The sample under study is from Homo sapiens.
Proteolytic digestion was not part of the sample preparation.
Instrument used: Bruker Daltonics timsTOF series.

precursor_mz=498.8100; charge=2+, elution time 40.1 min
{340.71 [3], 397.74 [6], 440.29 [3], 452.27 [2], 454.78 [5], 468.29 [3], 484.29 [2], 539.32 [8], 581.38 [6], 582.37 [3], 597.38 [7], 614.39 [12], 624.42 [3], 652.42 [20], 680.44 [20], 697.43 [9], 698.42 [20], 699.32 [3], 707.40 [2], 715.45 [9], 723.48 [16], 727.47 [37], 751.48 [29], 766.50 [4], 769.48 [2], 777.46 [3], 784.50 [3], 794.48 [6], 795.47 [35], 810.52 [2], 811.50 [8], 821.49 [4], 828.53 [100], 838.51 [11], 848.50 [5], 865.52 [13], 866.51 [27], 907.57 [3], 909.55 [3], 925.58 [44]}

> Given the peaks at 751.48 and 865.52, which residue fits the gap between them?
Difference 114.04, in line with asparagine (N) (residue mass 114.04).

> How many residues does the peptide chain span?
Residues: 9.

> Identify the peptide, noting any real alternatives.
APTLRLVNL (99%)

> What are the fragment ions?
  440.29 y4-H2O
  454.78 y8-NH3²⁺
  468.29 int PTLR
  539.32 b5
  581.38 int PTLRL
  582.37 int PTLRL isotope
  597.38 y5-NH3
  614.39 y5
  624.42 a6
  652.42 b6
  680.44 int PTLRLV
  723.48 a7
  727.47 y6
  751.48 b7
  810.52 y7-H2O
  811.50 y7-NH3
  828.53 y7
  848.50 b8-NH3
  865.52 b8
  907.57 y8-H2O
  925.58 y8